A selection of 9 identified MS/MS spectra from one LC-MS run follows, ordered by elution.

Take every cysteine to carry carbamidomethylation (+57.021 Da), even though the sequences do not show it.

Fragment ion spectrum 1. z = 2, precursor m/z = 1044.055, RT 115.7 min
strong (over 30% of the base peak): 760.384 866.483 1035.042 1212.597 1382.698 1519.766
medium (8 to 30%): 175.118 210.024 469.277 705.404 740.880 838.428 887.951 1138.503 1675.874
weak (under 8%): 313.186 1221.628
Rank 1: AGAIVGVHGLSSGDHQIALER
P(correct): 0.90
PTMs: none
Formula: C89H147N29O29
Calculated monoisotopic mass: 2086.0919 Da
Matched intensity: 90%
Bonds covered: 8 of 20
Neutral mass: 2086.095 Da
Peaks accounted for:
175.118 → y(1)
866.483 → y(7)
1212.597 → y(11)
1382.698 → y(13)
1519.766 → y(14)
760.384 → y(14)^2+
1675.874 → y(16)
838.428 → y(16)^2+
887.951 → y(17)^2+
313.186 → b(4)
469.277 → b(6)
705.404 → b(8)
1221.628 → b(14)
1035.042 → parent-18^2+

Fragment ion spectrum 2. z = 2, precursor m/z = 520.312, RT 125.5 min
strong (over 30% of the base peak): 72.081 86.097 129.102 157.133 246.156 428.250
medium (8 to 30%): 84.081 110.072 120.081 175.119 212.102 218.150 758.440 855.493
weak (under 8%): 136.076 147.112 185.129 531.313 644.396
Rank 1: ALPNLAIEAK
P(correct): 0.99
PTMs: none
Formula: C47H82N12O14
Calculated monoisotopic mass: 1038.6073 Da
Matched intensity: 69%
Bonds covered: 6 of 9
Neutral mass: 1038.609 Da
Peaks accounted for:
147.112 → y(1)
218.150 → y(2)
531.313 → y(5)
644.396 → y(6)
758.440 → y(7)
855.493 → y(8)
428.250 → y(8)^2+
185.129 → b(2)
129.102 → y(1)-18
157.133 → a(2)
212.102 → PN internal
84.081 → immonium K-17
86.097 → immonium L/I

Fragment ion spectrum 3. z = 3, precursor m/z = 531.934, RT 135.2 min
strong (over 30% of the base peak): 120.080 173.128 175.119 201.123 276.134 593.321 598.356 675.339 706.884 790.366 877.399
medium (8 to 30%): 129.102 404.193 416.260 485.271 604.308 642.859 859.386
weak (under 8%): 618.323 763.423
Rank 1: TVFQQISDGSDQIR
P(correct): 0.99
PTMs: none
Formula: C67H108N20O25
Calculated monoisotopic mass: 1592.7794 Da
Matched intensity: 70%
Bonds covered: 8 of 13
Neutral mass: 1592.780 Da
Peaks accounted for:
175.119 → y(1)
416.260 → y(3)
618.323 → y(5)
675.339 → y(6)
790.366 → y(7)
877.399 → y(8)
201.123 → b(2)
604.308 → b(5)
859.386 → y(8)-18
173.128 → a(2)
276.134 → FQ internal
404.193 → FQQ internal
120.080 → immonium F

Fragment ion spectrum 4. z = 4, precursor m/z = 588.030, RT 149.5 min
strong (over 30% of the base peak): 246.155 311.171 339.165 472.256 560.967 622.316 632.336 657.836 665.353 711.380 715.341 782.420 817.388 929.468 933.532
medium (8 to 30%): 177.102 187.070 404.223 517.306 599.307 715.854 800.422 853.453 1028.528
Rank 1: IADGDLMGFDASQVEAEKPEAR
P(correct): 0.90
PTMs: none
Formula: C99H157N27O37S
Calculated monoisotopic mass: 2348.0954 Da
Matched intensity: 50%
Bonds covered: 9 of 21
Neutral mass: 2348.091 Da
Peaks accounted for:
246.155 → y(2)
472.256 → y(4)
800.422 → y(7)
929.468 → y(8)
1028.528 → y(9)
622.316 → y(11)^2+
657.836 → y(12)^2+
715.341 → y(13)^2+
817.388 → y(15)^2+
711.380 → y(6)-18
782.420 → y(7)-18
339.165 → b(4)-18
187.070 → AD internal

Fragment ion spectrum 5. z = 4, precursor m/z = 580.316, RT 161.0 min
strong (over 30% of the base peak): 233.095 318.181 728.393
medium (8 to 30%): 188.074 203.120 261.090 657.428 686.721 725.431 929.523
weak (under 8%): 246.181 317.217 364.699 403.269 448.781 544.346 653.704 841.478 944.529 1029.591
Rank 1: MEVIRLPGYTEDEKINIAVK
P(correct): 0.90
PTMs: none
Formula: C103H172N26O32S
Calculated monoisotopic mass: 2317.2352 Da
Matched intensity: 36%
Bonds covered: 7 of 19
Neutral mass: 2317.235 Da
Peaks accounted for:
246.181 → y(2)
317.217 → y(3)
544.346 → y(5)
657.428 → y(6)
1029.591 → y(9)
653.704 → y(17)^3+
686.721 → y(18)^3+
261.090 → b(2)
448.781 → y(8)-18^2+
233.095 → a(2)

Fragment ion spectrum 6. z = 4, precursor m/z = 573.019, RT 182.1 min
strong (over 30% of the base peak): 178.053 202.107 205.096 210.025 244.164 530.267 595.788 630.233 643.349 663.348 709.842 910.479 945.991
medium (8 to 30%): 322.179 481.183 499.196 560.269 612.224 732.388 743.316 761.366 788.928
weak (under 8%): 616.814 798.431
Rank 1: EHMTMLQDLMGQLHQDHPK
P(correct): 0.90
PTMs: none
Formula: C96H153N29O30S3
Calculated monoisotopic mass: 2288.0500 Da
Matched intensity: 33%
Bonds covered: 8 of 18
Neutral mass: 2288.047 Da
Peaks accounted for:
244.164 → y(2)
761.366 → y(6)
530.267 → y(9)^2+
595.788 → y(10)^2+
709.842 → y(12)^2+
499.196 → b(4)
630.233 → b(5)
743.316 → b(6)
481.183 → b(4)-18
612.224 → b(5)-18

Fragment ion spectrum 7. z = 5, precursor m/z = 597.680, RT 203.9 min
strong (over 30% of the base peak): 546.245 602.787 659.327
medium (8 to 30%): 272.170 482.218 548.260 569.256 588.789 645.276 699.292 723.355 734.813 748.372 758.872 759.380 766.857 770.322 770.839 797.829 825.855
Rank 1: GPADHDVRDQIIQAAMEHFAHYGYDK
P(correct): 0.90
PTMs: none
Formula: C131H190N38O41S
Calculated monoisotopic mass: 2983.3671 Da
Matched intensity: 76%
Bonds covered: 9 of 25
Neutral mass: 2983.364 Da
Peaks accounted for:
482.218 → y(4)
645.276 → y(5)
569.256 → y(9)^2+
699.292 → y(11)^2+
734.813 → y(12)^2+
770.322 → y(13)^2+
546.245 → b(10)^2+
602.787 → b(11)^2+
659.327 → b(12)^2+
723.355 → b(13)^2+
758.872 → b(14)^2+
825.855 → y(14)-17^2+
759.380 → b(14)^2+ M+1

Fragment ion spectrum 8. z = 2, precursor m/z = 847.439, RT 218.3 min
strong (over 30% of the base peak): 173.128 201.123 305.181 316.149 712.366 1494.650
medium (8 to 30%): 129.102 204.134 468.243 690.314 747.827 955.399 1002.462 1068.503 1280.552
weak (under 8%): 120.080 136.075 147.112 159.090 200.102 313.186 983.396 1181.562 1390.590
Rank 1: QALSLLLDYEWTNK
P(correct): 0.90
PTMs: none
Formula: C78H120N18O24
Calculated monoisotopic mass: 1692.8723 Da
Matched intensity: 16%
Bonds covered: 6 of 13
Neutral mass: 1692.863 Da
Peaks accounted for:
147.112 → y(1)
955.399 → y(7)
1068.503 → y(8)
1181.562 → y(9)
200.102 → b(2)
313.186 → b(3)
129.102 → y(1)-18
136.075 → immonium Y
159.090 → immonium W

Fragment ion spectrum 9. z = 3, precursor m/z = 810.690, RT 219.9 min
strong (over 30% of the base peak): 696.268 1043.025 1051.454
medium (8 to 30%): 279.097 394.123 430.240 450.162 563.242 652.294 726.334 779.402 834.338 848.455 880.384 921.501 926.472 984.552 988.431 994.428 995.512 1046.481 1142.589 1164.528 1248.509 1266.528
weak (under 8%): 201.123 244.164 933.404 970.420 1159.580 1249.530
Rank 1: QPDGSIAGFDYDIGNALCEEMK
P(correct): 0.90
PTMs: only the fixed ones
Formula: C103H156N26O38S2
Calculated monoisotopic mass: 2429.0515 Da
Matched intensity: 52%
Bonds covered: 7 of 21
Neutral mass: 2429.048 Da
Peaks accounted for:
696.268 → y(5)
880.384 → y(7)
994.428 → y(8)
1051.454 → y(9)
1164.528 → y(10)
726.334 → b(8)
988.431 → b(10)
1266.528 → b(12)
652.294 → b(7)-17
970.420 → b(10)-18
1248.509 → b(12)-18
201.123 → SI internal
279.097 → DY internal
394.123 → DYD internal

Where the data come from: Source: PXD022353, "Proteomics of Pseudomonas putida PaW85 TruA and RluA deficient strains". Origin (species): Pseudomonas putida KT2440. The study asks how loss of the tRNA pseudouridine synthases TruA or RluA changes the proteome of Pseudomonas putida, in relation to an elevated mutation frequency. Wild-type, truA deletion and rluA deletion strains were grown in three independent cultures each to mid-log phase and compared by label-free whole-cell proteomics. Digestion of the proteins employed trypsin. Acquisition instrument: LTQ Orbitrap XL.